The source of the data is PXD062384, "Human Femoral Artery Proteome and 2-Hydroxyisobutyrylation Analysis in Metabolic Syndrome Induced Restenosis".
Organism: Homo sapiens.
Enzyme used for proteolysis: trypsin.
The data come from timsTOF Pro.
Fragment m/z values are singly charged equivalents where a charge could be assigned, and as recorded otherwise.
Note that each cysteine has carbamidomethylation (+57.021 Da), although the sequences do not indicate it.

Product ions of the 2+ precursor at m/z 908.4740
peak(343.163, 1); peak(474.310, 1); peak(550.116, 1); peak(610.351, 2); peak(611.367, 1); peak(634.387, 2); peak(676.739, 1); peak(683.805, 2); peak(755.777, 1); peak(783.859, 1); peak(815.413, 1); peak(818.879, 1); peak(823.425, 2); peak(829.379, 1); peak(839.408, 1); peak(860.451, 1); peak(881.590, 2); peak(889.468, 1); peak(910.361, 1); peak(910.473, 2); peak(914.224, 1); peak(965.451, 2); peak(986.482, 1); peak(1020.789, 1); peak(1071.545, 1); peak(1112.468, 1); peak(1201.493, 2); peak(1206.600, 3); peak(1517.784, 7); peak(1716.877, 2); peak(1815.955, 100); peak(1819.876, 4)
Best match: VAQPTITDN[+0.9840]KDGTVTVR (70%)
Identified fragments:
- p, 1815.955
- y14, 1517.784
- y11, 1206.600
- y16, 1716.877
- b6, 610.351
- y15(2+), 823.425
- y4, 474.310